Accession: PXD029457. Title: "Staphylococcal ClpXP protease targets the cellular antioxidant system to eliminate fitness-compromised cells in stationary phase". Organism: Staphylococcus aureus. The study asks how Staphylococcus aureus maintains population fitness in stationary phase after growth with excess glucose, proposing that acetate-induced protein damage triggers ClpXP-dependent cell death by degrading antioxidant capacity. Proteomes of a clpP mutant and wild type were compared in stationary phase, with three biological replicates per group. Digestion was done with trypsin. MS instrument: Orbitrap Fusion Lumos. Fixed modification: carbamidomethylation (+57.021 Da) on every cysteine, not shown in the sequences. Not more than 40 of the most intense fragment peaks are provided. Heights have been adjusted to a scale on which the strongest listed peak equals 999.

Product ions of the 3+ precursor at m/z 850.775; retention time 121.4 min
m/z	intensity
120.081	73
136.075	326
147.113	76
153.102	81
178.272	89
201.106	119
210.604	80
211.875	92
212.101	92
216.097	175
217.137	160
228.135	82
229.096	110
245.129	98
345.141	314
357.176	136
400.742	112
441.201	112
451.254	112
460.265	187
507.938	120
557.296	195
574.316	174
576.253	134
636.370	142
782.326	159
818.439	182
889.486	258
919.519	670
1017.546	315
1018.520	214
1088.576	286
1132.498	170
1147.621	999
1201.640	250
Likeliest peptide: MLNEIQILNNGYPMPSVGLGVYK, probability 0.60; else something unlisted, probability 0.40
Precursor neutral mass: 2549.303 Da
Peak annotations:
m/z 147.113: y1
m/z 636.370: y6
m/z 919.519: y9
m/z 460.265: y9^2
m/z 1147.621: y11
m/z 574.316: y11^2
m/z 245.129: b2
m/z 451.254: y9-H2O^2
m/z 1201.640: y22-NH3^2
m/z 217.137: a2
m/z 228.135: LN internal
m/z 357.176: LNE internal
m/z 136.075: immonium Y